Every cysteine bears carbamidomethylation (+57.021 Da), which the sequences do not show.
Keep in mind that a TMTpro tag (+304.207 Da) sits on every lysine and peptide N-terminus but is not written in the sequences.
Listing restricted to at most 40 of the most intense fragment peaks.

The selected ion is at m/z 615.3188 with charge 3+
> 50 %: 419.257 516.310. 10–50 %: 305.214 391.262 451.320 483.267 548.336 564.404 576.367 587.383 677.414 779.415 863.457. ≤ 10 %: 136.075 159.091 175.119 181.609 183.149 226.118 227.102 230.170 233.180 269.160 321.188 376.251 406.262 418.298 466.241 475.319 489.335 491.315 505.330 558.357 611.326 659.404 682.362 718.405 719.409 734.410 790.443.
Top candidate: SVGWEMAPAGAPGPGR
Estimated confidence: confident, 99%
Modified residues: only the fixed ones | Elemental formula: C75[13C]7H127N21[15N]2O23S | Mass error: -1.4 ppm | Intensity explained: 26% | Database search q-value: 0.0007 | Source protein: Immunoglobulin superfamily member 8 (IGSF8, Q969P0) | Protein positions: 342-357 | Taxon: Homo sapiens | Precursor neutral mass: 1842.935 Da | Order not fixed by the main ion series: S1-V2, M6-A7, G10-A11, P12-G15
Fragment matches: {"W immonium": 159.091, "y_1": 175.119, "int. PAG": 226.118, "intact tag": 305.214, "y_5-NH3": 466.241, "y_5": 483.267, "b_2": 491.315, "b_3": 548.336, "y_7": 611.326, "y_8": 682.362, "b_4": 734.410, "y_9": 779.415, "b_5": 863.457}

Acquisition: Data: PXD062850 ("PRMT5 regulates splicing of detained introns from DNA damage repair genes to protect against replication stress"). Origin (species): Homo sapiens. Recorded for this sample: material: Merkel cell carcinoma cells. Digestion enzyme: trypsin. These are HCD spectra acquired on Orbitrap Eclipse.